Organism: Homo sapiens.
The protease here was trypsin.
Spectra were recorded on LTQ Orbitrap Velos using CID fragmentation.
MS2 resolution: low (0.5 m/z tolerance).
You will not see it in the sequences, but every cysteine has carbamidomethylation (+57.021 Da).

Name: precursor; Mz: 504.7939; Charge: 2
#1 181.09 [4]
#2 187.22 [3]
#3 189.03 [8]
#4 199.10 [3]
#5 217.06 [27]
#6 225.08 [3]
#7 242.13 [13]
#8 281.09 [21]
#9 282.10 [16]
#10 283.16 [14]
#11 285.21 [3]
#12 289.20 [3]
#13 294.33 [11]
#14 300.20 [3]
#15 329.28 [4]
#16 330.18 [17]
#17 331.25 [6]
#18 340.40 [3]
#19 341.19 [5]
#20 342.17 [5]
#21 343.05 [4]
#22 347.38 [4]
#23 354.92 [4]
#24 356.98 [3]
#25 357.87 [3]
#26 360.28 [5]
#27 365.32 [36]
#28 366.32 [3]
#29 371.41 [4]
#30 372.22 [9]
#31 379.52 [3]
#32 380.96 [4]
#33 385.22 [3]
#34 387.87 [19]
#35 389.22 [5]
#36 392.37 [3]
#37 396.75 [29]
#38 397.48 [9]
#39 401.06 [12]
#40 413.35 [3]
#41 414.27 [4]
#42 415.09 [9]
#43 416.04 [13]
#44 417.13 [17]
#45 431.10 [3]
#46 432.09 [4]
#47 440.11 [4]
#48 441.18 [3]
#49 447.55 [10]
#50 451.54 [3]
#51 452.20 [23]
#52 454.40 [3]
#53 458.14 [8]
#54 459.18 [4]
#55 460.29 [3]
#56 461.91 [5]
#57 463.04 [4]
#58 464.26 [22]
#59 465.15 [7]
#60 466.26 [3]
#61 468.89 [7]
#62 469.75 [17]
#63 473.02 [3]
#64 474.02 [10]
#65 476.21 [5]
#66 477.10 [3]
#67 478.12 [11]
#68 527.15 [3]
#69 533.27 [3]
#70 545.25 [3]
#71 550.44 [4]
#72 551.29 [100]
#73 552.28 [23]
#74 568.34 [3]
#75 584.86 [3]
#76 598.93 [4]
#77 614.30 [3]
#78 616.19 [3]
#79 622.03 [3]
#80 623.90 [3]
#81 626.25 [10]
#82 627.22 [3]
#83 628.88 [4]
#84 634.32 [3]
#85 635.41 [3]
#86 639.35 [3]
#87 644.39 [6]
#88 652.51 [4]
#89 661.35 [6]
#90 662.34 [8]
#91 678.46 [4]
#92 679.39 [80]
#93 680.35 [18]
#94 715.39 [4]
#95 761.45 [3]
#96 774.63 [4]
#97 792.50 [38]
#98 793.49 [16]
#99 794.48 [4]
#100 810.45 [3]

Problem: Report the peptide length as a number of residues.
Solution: A total of 9 residues.

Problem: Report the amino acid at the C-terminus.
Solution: That is arginine (R).

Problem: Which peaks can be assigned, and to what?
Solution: 181.09 y1; 189.03 a2; 199.10 b2-H2O; 217.06 b2; 294.33 y2; 330.18 b3; 365.32 y3; 366.32 y3 13C; 396.75 y7 2+; 458.14 b4; 464.26 y4; 465.15 y4 13C; 545.25 b5; 551.29 y5; 552.28 y5 13C; 626.25 b6-H2O; 644.39 b6; 661.35 y6-H2O; 662.34 y6-NH3; 679.39 y6; 680.35 y6 13C; 715.39 b7; 792.50 y7; 793.49 y7 13C; 810.45 b8-H2O

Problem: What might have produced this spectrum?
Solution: SEIQSVALR[Label:13C(6)] 0.99

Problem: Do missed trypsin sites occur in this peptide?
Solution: It has none.

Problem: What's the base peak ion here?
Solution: The ion at m/z 551.29 is y5, corresponding to the last 5 residues (SVALR), charge 1+.

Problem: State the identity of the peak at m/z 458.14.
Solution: You are looking at b4 at m/z 458.14, which corresponds to the first 4 residues (SEIQ), charge 1+.

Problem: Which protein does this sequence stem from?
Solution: tRNA (32-2'-O)-methyltransferase regulator THADA (THADA, Q6YHU6), residues 1647 to 1655.